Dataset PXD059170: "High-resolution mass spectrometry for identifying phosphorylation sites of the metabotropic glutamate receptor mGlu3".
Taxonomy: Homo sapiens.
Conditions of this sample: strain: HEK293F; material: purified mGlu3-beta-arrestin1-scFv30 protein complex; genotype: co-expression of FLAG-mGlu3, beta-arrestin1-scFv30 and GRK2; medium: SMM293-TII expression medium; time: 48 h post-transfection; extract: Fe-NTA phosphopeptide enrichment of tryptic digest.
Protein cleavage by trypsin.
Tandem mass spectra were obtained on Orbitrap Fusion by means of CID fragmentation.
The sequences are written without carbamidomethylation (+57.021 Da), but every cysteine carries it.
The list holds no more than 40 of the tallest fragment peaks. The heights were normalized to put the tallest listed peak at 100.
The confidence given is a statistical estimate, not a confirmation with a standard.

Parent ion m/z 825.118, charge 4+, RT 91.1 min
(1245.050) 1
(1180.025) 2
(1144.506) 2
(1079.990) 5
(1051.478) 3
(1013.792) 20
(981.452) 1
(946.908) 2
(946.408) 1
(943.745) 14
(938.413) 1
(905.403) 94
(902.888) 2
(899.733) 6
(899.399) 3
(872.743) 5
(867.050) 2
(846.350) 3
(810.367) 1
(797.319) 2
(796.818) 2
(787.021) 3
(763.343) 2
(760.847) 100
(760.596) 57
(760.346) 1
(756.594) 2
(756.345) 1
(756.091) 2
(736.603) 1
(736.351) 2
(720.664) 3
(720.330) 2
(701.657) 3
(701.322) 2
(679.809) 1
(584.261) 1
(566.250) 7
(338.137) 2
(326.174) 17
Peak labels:
mz,ion
326.17,PLD internal
338.14,b3-H2O
566.25,b5-H2O
584.26,b5
701.32,y18^3
701.66,y18^3 13C
720.33,y19^3
720.66,y19^3 13C
760.60,y27^4
760.85,y27^4 13C
763.34,y20^3
787.02,y21^3
796.82,y13^2
797.32,y13^2 13C
846.35,y14^2
902.89,y15^2
905.40,y24^3
943.75,y25^3
946.41,y16^2
946.91,y16^2 13C
1013.79,y27^3
1051.48,y18^2
1079.99,y19^2
1144.51,y20^2
1180.03,y21^2
Top candidate: EEPLDPEEAEGPLSLVTTANHS(+79.97)PDFDHDR (confidence 65%); alternatively EEPLDPEEAEGPLSLVT(+79.97)TANHSPDFDHDR (confidence 15%); alternatively EEPLDPEEAEGPLSLVTT(+79.97)ANHSPDFDHDR (confidence 10%)
Too few site-determining ions to place the modification firmly.
Organism: Homo sapiens | Precursor neutral mass: 3296.443 Da